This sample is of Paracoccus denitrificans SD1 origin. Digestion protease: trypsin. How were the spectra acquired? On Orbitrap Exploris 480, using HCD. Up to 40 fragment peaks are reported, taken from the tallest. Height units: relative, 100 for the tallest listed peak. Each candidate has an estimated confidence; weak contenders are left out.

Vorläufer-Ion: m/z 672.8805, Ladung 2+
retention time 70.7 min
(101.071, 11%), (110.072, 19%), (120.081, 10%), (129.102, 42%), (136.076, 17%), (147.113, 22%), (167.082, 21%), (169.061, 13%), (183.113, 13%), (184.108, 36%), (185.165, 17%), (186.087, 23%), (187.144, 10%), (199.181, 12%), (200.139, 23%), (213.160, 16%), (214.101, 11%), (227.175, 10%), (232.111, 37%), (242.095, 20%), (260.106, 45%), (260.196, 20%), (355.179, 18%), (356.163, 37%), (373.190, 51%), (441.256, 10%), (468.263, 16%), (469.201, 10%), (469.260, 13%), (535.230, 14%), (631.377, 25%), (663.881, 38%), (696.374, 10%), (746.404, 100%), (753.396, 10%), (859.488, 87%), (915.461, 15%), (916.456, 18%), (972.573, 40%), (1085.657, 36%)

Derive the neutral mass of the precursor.
1343.746 Da = 2 × (m/z − 1.00728).

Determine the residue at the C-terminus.
Lysine [K].

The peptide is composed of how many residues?
Residues: 12.

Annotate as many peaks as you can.
147.113 -> y1 +K, 260.196 -> y2 +L, 631.377 -> y6, 746.404 -> y7 +N[Deamidated], 859.488 -> y8 +L, 972.573 -> y9 +L, 1085.657 -> y10 +L, 260.106 -> b2 +QM, 373.190 -> b3 +L, 129.102 -> y1-H2O, 242.095 -> b2-H2O, 355.179 -> b3-H2O, 356.163 -> b3-NH3, 468.263 -> b4-H2O, 696.374 -> b6-H2O, 753.396 -> b7-H2O, 101.071 -> a1, 232.111 -> a2, 663.881 -> prec-H2O^2, 185.165 -> int VL-CO, 199.181 -> int LL-CO, 213.160 -> int VL, 227.175 -> int LL

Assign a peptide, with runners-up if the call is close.
QMLLLN[Deamidated]GNTVLK (98%)

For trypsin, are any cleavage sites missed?
No, none.

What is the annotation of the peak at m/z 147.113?
The identity of the m/z 147.113 peak is y1: the last residue (K), charge 1+.

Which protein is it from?
ErfK/YbiS/YcfS/YnhG family protein (Pden_4043, A1B9B5), residues 44 to 55.

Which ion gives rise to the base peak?
m/z 746.404: y7, the last 7 residues (NGNTVLK), charge 1+.